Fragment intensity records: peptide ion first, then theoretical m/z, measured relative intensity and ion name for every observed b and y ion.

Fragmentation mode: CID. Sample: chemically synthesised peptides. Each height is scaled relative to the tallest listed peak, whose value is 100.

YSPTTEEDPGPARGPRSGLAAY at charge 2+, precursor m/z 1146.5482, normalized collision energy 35
685.370/100 <y_14^2+>
891.468/4 <y_9>
923.363/6 <b_8>
1021.500/1 <y_20^2+>
1056.011/1 <b_21^2+>
1065.016/2 <y_21^2+>
1369.734/28 <y_14>

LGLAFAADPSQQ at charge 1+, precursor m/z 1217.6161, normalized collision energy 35
355.234/2 <b_4>
362.167/2 <y_3>
459.220/45 <y_4>
502.302/5 <b_5>
573.340/14 <b_6>
574.247/28 <y_5>
644.377/13 <b_7>
645.284/9 <y_6>
716.321/16 <y_7>
759.404/100 <b_8>
856.456/4 <b_9>
863.389/29 <y_8>
934.427/12 <y_9>
943.488/17 <b_10>
1047.510/7 <y_10>
1071.547/88 <b_11>
1104.532/27 <y_11>

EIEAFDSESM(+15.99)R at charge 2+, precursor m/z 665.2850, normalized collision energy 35
243.134/4 <b_2>
322.154/3 <y_2>
372.177/5 <b_3>
409.186/21 <y_3>
443.214/6 <b_4>
444.182/3 <y_7^2+>
479.700/4 <y_8^2+>
538.229/14 <y_4>
544.222/25 <y_9^2+>
590.282/13 <b_5>
625.261/42 <y_5>
705.309/7 <b_6>
740.288/100 <y_6>
792.341/3 <b_7>
887.356/64 <y_7>
921.384/5 <b_8>
958.393/35 <y_8>
1008.416/2 <b_9>
1087.436/23 <y_9>
1155.451/2 <b_10>

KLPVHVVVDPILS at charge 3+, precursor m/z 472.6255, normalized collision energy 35
219.134/7 <y_2>
337.721/1 <b_6^2+>
438.307/45 <b_4>
494.303/5 <b_9^2+>
542.829/2 <b_10^2+>
599.371/100 <b_11^2+>
655.913/26 <b_12^2+>

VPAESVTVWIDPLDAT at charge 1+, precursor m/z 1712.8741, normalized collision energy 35
484.240/5 <b_5>
516.266/9 <y_5>
583.309/8 <b_6>
631.293/10 <y_6>
684.356/31 <b_7>
744.377/3 <y_7>
783.425/67 <b_8>
930.457/70 <y_8>
969.504/40 <b_9>
1029.525/10 <y_9>
1082.588/49 <b_10>
1130.573/4 <y_10>
1197.615/100 <b_11>
1294.668/9 <b_12>
1316.673/7 <y_12>
1407.752/3 <b_13>
1522.779/10 <b_14>
1593.816/25 <b_15>